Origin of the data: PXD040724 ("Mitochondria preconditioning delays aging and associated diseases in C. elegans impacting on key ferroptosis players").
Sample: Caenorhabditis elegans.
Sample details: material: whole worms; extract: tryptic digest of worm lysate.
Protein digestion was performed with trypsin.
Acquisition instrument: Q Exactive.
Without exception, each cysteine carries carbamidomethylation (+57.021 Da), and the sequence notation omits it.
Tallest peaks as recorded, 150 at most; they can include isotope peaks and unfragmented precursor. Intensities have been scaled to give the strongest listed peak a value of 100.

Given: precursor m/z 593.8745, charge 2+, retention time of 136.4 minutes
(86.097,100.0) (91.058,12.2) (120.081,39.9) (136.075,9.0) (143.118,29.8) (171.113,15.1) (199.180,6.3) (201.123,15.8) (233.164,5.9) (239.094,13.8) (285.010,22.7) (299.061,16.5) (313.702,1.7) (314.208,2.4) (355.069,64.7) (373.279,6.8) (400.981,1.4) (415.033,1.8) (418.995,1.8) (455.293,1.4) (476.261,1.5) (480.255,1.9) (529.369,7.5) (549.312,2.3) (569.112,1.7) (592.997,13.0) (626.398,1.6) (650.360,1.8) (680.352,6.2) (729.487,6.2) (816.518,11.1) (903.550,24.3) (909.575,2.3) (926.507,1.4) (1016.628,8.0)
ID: GIISSSLGVLLK
Reliability: 0.99
Modifications: none
Intensity explained: 49%
Backbone bonds with an ion: 6 of 11
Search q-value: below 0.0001
Protein match: CTP synthase (ctps-1, A0A8S4QD99)
Position in protein: 41-52
Species: Caenorhabditis elegans
Order not fixed by the main ion series: G1-I2, S6-L7, G8-V9, L10-K12
Matched peaks: 86.097 = imm. L/I | 143.118 = a2 | 903.550 = y9 | 201.123 = int IS | 171.113 = b2 | 816.518 = y8 | 1016.628 = y10 | 529.369 = y5 | 373.279 = y3 | 729.487 = y7 | 314.208 = int IIS